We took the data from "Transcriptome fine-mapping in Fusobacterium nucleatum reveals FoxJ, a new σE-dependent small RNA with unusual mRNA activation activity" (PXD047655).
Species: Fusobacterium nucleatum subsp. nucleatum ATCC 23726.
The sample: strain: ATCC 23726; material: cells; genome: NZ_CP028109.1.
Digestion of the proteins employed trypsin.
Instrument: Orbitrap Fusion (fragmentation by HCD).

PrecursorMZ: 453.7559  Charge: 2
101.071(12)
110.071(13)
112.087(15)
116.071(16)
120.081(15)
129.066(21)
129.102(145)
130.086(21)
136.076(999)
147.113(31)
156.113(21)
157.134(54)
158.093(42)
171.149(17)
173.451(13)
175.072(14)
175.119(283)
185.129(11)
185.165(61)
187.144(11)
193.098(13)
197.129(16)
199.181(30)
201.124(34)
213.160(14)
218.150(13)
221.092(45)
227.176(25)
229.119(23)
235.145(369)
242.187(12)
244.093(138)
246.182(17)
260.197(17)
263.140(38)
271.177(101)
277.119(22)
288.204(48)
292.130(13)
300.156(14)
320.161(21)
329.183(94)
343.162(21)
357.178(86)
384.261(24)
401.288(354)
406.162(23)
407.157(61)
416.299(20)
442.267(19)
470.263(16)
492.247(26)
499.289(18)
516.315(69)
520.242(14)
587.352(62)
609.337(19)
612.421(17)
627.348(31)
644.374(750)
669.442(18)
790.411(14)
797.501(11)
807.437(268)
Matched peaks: imm(Y) at 136.08, y6 at 644.37, a2 at 235.15, y3 at 401.29, y1 at 175.12, y7 at 807.44, GAD internal at 244.09, y2-NH3 at 271.18, GADI internal at 357.18, y4 at 516.32, y5 at 587.35, YGAD internal at 407.16, y2 at 288.20, YG internal at 221.09, y1-NH3 at 158.09, b2 at 263.14, DI-CO internal at 201.12, y6-NH3 at 627.35, IL-CO internal at 199.18, IL internal at 227.18, y3-NH3 at 384.26, DI internal at 229.12, GA internal at 129.07, b3 at 320.16, y4-NH3 at 499.29, imm(R-NH3) at 112.09, y7-NH3 at 790.41, ADI internal at 300.16, YGA internal at 292.13, YG-CO internal at 193.10, GA-CO internal at 101.07
Best hit: VYGADILR
ID confidence: very high, 99%
PTMs: none; Theoretical neutral mass: 905.4971 Da; Mass error: +0.2 ppm; Share of listed intensity explained: 83%; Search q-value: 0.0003; Source protein: Isoleucine--tRNA ligase (ileS, Q8RH47)